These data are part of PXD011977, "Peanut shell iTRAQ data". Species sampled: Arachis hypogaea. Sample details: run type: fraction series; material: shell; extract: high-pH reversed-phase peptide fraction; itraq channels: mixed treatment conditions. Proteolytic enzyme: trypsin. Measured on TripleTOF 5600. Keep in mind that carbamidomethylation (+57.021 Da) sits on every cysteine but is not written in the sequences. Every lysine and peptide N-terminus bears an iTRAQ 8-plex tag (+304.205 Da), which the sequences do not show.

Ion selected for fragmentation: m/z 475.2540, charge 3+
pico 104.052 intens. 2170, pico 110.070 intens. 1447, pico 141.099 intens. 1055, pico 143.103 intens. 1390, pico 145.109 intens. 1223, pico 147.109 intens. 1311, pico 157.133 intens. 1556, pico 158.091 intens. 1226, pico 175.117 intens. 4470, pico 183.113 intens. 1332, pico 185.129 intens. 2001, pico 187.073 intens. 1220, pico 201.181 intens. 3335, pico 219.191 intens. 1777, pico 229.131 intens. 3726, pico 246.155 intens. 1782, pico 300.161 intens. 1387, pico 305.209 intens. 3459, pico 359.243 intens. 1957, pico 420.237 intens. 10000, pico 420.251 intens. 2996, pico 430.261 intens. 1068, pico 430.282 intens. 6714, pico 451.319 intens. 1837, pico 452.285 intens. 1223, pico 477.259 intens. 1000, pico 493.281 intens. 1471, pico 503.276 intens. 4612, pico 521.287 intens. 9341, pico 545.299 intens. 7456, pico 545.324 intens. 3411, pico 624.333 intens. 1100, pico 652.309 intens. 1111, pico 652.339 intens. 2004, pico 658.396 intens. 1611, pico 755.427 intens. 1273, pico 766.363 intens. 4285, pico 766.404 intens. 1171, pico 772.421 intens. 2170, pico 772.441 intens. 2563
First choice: DTMNIN[+0.9840]ALAR
Conf.: very high
Formula: C52[13C]7H102N17[15N]O20S
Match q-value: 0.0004
Peaks accounted for: 175.117 -> y1, 246.155 -> y2, 359.243 -> y3, 430.282 -> y4, 545.299 -> y5, 658.396 -> y6, 772.421 -> y7, 420.237 -> b1, 521.287 -> b2, 652.339 -> b3, 766.363 -> b4, 158.091 -> y1-NH3, 229.131 -> y2-NH3, 503.276 -> b2-H2O, 624.333 -> a3, 157.133 -> int AL-CO, 185.129 -> int AL, 187.073 -> int N[+0.9840]A, 104.052 -> M immonium, 305.209 -> tag ion